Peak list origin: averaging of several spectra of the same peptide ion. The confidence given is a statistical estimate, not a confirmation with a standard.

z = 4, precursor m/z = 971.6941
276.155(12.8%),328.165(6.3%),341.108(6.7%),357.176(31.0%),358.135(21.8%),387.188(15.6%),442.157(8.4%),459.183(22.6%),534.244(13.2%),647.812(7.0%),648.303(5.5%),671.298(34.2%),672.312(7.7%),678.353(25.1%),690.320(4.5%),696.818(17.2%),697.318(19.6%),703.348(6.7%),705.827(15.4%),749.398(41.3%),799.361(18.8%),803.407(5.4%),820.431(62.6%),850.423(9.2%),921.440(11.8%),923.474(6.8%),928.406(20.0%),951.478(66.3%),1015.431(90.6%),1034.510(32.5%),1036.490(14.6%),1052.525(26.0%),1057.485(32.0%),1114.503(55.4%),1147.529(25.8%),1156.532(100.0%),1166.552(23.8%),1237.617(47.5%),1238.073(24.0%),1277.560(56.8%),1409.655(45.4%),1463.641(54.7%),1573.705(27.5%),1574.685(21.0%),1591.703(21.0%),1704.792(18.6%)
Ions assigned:
y(2) +EK 276.16
y(4) +EE 534.24
y(5) +H 671.30
y(6) +Q 799.36
y(7) +E 928.41
y(8) +S 1015.43
y(9) +V 1114.50
y(10) +Y 1277.56
y(11) +W 1463.64
y(12) +Q 1591.70
y(13) +L 1704.79
y(16)++ +FN[+0.9840]F 1057.49
y(18)++ +PT 1156.53
y(19)++ +Y 1238.07
b(3) +INE 357.18
b(6) +LAH 678.35
b(7) +A 749.40
b(8) +A 820.43
b(9) +M 951.48
b(10) +T 1052.53
b(11) +N 1166.55
b(12)++ +Q 647.81
b(13) +D 1409.66
y(3)-H2O 387.19
y(12)-H2O 1573.71
y(12)-NH3 1574.69
y(18)-H2O++ 1147.53
b(8)-NH3 803.41
b(10)-H2O 1034.51
b(13)-NH3++ 696.82
a(9) 923.47
internal NQD 358.14
internal TNQD 459.18
b(12)++ 13C 648.30
y(5) 13C 672.31
b(13)-NH3++ 13C 697.32
Candidate: INELAHAAMTNQDYPTFN[+0.9840]FLQWYVSEQHEEEK
Confidence: confident
Modifications: deamidation on N18 | Molecular formula: C174H247N43O57S | Calculated monoisotopic mass: 3882.7472 Da | Species: Escherichia coli

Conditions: Organism(s): Escherichia coli. Fragmentation = HCD.